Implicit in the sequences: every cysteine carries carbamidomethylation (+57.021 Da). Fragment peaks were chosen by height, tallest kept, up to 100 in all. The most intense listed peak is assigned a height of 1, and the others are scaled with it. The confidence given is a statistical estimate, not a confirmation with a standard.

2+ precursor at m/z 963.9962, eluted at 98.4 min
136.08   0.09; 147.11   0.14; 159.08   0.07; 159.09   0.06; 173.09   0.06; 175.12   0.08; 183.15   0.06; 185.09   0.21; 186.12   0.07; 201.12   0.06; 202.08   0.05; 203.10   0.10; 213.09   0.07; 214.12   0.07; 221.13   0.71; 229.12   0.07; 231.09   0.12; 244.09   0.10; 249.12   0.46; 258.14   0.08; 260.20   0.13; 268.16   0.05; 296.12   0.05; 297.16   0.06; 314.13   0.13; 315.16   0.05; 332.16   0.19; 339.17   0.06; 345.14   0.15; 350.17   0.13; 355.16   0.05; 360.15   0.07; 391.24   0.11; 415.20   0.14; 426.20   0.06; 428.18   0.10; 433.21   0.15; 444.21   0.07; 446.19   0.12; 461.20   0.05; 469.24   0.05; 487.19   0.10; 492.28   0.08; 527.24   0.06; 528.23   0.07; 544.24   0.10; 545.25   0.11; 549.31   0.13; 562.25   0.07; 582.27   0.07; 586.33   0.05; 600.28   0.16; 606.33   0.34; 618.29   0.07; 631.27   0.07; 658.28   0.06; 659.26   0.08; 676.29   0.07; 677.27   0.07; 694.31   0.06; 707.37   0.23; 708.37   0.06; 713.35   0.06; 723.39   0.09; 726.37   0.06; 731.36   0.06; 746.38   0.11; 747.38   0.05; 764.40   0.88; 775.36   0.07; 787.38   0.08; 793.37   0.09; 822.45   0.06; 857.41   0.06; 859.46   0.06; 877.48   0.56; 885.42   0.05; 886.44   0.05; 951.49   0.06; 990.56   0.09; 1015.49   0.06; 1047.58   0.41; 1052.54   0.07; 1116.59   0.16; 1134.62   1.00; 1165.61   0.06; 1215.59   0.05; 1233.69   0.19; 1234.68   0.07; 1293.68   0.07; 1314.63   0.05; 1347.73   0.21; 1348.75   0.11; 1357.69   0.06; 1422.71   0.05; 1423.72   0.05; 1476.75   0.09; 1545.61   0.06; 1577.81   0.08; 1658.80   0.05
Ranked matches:
* TFTTENVSGIIGTGGTMLK - confident, 99%
Precursor mass error: +0.5 ppm
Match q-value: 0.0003
Neutral mass: 1925.978 Da
Marked peaks: 1134.62 [y12+], 764.40 [y8+], 221.13 [a2+], 877.48 [y9+], 249.12 [b2+], 1047.58 [y11+], 606.33 [y6+], 707.37 [y7+], 185.09 [internal-TT-H2O], 1347.73 [y14+], 332.16 [b3-H2O+], 1233.69 [y13+], 345.14 [internal-TEN], 433.21 [b4-H2O+], 147.11 [y1+], 549.31 [y5+], 260.20 [y2+], 350.17 [b3+], 446.19 [internal-TTEN], 391.24 [y3+], 746.38 [y8-H2O+], 203.10 [internal-TT], 244.09 [internal-EN], 793.37 [b7+], 990.56 [y10+], 492.28 [y4+], 1577.81 [y16+], 258.14 [internal-SGI], 562.25 [b5-H2O+], 775.36 [b7-H2O+], 214.12 [internal-NV], 186.12 [internal-NV-CO], 676.29 [b6-H2O+], 444.21 [internal-TENV], 694.31 [b6+], 859.46 [y9-H2O+]
Probable second peptide in the scan: ASSNAEDGVSSVQTAEGALTEVHSM(ox)LQR, 3+, precursor 964.12. Ions: 159.08 [b2+], 360.15 [b4+], 787.38 [y6+], 1357.69 [y12+], 1658.80 [y15+]

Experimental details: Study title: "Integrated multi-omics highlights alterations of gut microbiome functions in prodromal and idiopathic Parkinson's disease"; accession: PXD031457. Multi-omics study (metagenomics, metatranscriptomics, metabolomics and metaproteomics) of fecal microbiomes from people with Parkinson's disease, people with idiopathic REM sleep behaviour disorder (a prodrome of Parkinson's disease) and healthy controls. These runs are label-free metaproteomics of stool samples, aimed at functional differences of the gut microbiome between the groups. Sample details: organism: human gut metagenome; material: feces. Protease: trypsin. What were the spectra measured on? Q Exactive HF.